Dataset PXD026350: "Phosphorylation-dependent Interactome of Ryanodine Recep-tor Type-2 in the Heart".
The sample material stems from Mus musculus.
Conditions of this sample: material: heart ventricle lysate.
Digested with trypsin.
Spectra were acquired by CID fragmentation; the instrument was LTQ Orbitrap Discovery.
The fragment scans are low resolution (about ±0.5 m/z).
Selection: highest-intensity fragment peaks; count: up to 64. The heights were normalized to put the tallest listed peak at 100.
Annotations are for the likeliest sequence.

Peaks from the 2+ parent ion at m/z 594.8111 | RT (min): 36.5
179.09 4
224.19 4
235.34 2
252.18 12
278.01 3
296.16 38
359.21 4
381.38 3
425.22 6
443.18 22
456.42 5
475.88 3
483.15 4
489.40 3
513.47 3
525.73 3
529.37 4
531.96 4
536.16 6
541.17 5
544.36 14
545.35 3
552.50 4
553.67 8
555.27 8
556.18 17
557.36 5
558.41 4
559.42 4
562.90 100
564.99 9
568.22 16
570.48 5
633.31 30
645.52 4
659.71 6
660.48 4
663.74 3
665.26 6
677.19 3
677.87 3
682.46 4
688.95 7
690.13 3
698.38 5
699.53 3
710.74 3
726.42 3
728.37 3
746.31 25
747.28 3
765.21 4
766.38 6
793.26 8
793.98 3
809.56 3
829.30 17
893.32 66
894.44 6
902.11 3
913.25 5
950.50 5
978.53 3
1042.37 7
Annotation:
y4 536.16
y5 +P 633.31
y6 +L 746.31
y7 +F 893.32
y8^2 +H(cam) 544.36
b2 +TH(cam) 296.16
b3 +F 443.18
b4 +L 556.18
b6 +PL 766.38
b8 +M(ox)E 1042.37
y6-H2O 728.37
b2-H2O 278.01
b4+i 557.36
y6+i 747.28
y7+i 894.44
Plausible peptides:
1) TH(cam)FLPLM(ox)EK [0.70]
2) (cam)-THFLPLM(ox)EK [0.05]
Observed mass: 1187.608 Da